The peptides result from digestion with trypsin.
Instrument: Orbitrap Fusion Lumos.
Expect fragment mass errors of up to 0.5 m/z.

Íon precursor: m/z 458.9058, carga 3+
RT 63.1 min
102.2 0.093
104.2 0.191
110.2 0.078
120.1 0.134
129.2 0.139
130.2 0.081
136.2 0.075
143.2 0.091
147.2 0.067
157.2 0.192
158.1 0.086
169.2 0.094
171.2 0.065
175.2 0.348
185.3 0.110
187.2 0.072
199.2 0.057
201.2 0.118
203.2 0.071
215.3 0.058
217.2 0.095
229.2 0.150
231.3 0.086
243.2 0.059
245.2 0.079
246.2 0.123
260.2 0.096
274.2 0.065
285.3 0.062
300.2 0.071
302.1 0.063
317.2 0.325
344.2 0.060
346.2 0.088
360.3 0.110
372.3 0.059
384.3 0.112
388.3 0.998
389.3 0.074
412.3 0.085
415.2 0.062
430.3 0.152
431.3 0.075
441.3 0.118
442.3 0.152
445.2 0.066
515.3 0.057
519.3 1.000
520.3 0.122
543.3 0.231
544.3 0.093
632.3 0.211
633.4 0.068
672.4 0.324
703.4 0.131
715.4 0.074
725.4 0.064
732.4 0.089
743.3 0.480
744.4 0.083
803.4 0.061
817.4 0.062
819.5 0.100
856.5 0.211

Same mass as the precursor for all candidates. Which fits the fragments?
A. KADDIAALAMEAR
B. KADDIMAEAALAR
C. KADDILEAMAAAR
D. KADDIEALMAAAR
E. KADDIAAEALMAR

Selected: D, KADDIEALMAAAR. b and y ions that find a matching peak: 6 for A, 6 for B, 12 for C, 16 for D and 7 for E.

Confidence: very high, 99%
Peak assignments: 519.3 (y5), 388.3 (y4), 743.3 (b7), 175.2 (y1), 317.2 (y3), 672.4 (b6), 543.3 (b5), 856.5 (b8), 632.3 (y6), 157.2 (y1-18), 104.2 (M immonium), 430.3 (b4), 229.2 (y2-17), 703.4 (y7), 246.2 (y2), 520.3 (y5 isotope), 260.2 (y5^2), 544.3 (b5 isotope), 412.3 (b4-18), 744.4 (b7 isotope), 389.3 (y4 isotope), 300.2 (y3-17), 633.4 (y6 isotope), 725.4 (b7-18), 372.3 (b7^2), 515.3 (a5)